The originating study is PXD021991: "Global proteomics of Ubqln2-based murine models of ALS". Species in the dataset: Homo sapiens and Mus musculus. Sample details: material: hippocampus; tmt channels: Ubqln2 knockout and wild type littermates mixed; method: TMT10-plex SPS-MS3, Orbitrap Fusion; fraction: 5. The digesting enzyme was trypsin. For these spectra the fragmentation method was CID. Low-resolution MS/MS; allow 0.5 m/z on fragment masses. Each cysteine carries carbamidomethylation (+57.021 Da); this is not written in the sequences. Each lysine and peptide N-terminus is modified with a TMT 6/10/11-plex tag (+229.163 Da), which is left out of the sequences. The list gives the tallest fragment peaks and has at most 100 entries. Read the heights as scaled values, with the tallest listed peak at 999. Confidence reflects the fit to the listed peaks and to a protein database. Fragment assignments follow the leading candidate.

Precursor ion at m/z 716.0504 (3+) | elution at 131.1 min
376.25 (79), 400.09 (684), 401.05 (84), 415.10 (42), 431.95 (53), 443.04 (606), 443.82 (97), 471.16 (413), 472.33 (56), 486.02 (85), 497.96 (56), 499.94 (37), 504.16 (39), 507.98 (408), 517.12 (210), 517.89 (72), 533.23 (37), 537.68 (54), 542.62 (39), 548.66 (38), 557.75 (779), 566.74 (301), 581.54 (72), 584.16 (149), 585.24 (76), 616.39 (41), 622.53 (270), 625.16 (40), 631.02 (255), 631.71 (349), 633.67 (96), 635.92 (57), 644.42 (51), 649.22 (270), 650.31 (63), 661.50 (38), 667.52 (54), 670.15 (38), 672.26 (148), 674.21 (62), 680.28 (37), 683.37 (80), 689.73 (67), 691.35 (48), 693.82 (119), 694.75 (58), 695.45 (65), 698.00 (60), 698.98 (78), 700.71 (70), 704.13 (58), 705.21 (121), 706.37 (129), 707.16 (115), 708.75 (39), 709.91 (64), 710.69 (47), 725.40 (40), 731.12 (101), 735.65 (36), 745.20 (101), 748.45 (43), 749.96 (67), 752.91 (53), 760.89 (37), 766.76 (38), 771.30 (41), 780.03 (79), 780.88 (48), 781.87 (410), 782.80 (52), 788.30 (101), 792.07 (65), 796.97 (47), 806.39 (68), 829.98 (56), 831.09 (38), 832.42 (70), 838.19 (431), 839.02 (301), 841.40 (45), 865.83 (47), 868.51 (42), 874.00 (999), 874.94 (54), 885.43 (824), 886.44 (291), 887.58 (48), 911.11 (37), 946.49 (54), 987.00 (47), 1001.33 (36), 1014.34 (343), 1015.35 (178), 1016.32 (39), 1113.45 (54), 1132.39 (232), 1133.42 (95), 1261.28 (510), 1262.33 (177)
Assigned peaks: [(400.09, "y4"), (471.16, "y5"), (584.16, "y6"), (731.12, "y7"), (788.30, "y8"), (885.43, "y9"), (443.04, "y9++"), (1014.34, "y10"), (507.98, "y10++"), (1113.45, "y11"), (745.20, "b5"), (517.12, "b8++"), (1132.39, "b9"), (566.74, "b9++"), (631.71, "b10++"), (781.87, "b13++"), (838.19, "b14++"), (874.00, "b15++"), (557.75, "b9-H2O++ or y11++"), (649.22, "y13-NH3++ or y13-H2O++"), (401.05, "y4 isotope"), (472.33, "y5 isotope"), (585.24, "y6 isotope"), (886.44, "y9 isotope"), (1133.42, "b9 isotope")]
Assignment: TSLDVSNSVEPGFLAPGAR [high, 99%]
Modifications: only the fixed ones | Chemical formula: C91[13C]4H153N24[15N]O31 | Share of listed intensity explained: 59% | Cleavages seen: 9 of 18 | Observed mass: 2145.129 Da | Order not fixed by the main ion series: T1-V5, S6-S8, P16-R19